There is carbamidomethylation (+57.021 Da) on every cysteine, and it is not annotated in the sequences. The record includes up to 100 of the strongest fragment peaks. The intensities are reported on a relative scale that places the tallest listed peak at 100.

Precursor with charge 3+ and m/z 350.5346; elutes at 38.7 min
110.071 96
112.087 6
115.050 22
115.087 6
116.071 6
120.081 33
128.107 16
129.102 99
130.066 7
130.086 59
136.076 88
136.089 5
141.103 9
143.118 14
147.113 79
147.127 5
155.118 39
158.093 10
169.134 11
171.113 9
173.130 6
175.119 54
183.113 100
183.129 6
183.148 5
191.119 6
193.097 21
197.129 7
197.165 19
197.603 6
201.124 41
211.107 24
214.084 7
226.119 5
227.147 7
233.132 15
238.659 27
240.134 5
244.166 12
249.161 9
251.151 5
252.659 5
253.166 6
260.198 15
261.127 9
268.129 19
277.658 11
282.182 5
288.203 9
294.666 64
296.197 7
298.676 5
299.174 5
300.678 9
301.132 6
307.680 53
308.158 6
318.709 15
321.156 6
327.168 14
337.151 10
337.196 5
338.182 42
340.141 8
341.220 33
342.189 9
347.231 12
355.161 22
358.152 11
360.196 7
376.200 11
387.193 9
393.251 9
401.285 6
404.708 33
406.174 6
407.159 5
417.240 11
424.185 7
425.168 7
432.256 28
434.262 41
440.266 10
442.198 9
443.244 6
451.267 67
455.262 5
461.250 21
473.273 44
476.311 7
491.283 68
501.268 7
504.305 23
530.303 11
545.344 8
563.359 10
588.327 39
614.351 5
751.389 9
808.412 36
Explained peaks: 175.119: y1 +R, 338.182: y2 +Y, 451.267: y3 +L, 588.327: y4 +H, 294.666: y4 2+, 751.389: y5 +Y, 376.200: y5 2+, 808.412: y6 +G, 404.708: y6 2+, 461.250: y7 2+ +I, 158.093: y1-NH3, 321.156: y2-NH3, 282.182: b3-NH3, 141.103: b3-H2O 2+, 358.152: internal-GYH, 110.071: immonium H, 112.087: immonium R-NH3, 136.076: immonium Y
Putative IDs: {"KIGYHLYR": "99%"}
Modified residues: none
Molecular formula: C50H76N14O11
Monoisotopic mass: 1048.5818 Da
Precursor error: +0.2 ppm
Intensity explained: 31%
Backbone bonds with an ion: 7 of 7
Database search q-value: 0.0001
Observed mass: 1048.582 Da
Stretches of unproven order: none

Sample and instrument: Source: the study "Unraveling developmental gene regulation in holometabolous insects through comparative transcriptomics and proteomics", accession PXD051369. Origin (species): Bombyx mori. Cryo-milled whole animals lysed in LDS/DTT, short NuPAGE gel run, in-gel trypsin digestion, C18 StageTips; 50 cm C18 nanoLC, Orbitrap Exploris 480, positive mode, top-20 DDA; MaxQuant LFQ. The sample: material: whole animal; time: egg, freshly laid (white); stage: egg. Cleavage enzyme: trypsin. Measured on Orbitrap Exploris 480 (HCD).